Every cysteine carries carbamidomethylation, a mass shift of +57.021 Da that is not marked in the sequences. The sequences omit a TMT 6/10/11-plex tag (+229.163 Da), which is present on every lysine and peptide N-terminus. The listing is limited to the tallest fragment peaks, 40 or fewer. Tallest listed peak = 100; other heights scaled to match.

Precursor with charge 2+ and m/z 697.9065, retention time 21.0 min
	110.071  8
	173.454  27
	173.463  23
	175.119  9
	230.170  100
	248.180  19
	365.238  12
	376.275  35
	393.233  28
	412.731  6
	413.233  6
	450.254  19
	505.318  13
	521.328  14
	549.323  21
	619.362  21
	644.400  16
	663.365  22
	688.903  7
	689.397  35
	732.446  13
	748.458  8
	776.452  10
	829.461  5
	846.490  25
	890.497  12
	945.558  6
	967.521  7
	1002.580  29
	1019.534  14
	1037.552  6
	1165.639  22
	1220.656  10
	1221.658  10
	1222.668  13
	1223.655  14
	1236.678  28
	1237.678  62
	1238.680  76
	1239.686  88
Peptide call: YGVNLNEK - 99%
Modifications: only the fixed ones
Precursor mass error: +1.0 ppm
Bonds covered: 7 of 7
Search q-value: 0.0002
From protein: Ankyrin repeat domain-containing protein 45 (ANKRD45, Q5TZF3)
Taxon: Homo sapiens
Precursor neutral mass: 1393.798 Da
Peak assignments:
| m/z | ion |
|---|---|
| 376.275 | y1 |
| 505.318 | y2 |
| 619.362 | y3 |
| 732.446 | y4 |
| 846.490 | y5 |
| 945.558 | y6 |
| 1002.580 | y7 |
| 393.233 | b1 |
| 450.254 | b2 |
| 549.323 | b3 |
| 663.365 | b4 |
| 776.452 | b5 |
| 890.497 | b6 |
| 1019.534 | b7 |
| 829.461 | y5-NH3 |
| 365.238 | a1 |
| 521.328 | a3 |
| 748.458 | a5 |
| 688.903 | parent-H2O++ |
| 689.397 | parent-NH3++ |
| 230.170 | whole tag |

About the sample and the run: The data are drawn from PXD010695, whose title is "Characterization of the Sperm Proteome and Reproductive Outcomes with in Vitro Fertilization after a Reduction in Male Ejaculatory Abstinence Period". The sample analysed here came from Homo sapiens. Experimental condition: material: sperm from semen; clinical group: normal. The proteins were cleaved with trypsin. The spectra come from Orbitrap Fusion, and fragmentation was by HCD.